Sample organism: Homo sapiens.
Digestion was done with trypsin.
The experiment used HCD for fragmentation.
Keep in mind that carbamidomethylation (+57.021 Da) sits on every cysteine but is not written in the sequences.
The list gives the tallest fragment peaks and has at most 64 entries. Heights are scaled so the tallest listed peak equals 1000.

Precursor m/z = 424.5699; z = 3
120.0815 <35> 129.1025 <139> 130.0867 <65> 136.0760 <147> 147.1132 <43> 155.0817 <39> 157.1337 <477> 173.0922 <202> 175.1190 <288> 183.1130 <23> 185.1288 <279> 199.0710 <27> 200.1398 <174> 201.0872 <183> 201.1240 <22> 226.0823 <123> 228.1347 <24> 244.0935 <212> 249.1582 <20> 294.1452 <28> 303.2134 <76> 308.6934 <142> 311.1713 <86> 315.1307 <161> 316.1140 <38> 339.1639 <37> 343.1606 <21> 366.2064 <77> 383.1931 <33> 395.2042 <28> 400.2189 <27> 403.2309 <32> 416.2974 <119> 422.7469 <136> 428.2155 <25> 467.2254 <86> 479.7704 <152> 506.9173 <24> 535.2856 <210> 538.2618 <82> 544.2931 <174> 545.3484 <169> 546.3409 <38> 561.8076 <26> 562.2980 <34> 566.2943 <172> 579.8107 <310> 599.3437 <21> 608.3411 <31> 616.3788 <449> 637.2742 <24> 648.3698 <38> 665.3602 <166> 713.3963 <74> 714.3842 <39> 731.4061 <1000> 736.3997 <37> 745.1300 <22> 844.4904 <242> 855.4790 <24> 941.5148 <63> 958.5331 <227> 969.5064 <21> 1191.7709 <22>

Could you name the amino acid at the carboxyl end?
It is arginine (R).

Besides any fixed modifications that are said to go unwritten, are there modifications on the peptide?
Yes, it bears deamidation on Q8.

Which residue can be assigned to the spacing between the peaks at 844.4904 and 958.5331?
The step is 114.0427; asparagine (N) has residue mass 114.0429 and matches it.

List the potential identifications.
LAENIDAQ[Deamidated]LKR (99%)

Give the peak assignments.
a2 (157.1337), int(AE-28) (173.0922), y1 (175.1190), b2 (185.1288), y3-17^2+ (200.1398), int(AE) (201.0872), int(EN-18) (226.0823), int(NI) (228.1347), int(EN) (244.0935), y2 (303.2134), y5^2+ (308.6934), int(AEN) (315.1307), int(DAQ[Deamidated]) (316.1140), int(NID) (343.1606), y6^2+ (366.2064), a4 (400.2189), y3 (416.2974), y7^2+ (422.7469), b4 (428.2155), y8^2+ (479.7704), y9-18^2+ (535.2856), y9^2+ (544.2931), y10^2+ (579.8107), y5 (616.3788), y6-18 (713.3963), y6-17 (714.3842), y6 (731.4061), y7 (844.4904), y8-17 (941.5148), y8 (958.5331)

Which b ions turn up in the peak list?
b2 and b4.

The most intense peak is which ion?
m/z 731.4061 is identified as y6, representing the last 6 residues (DAQLKR), charge 1+.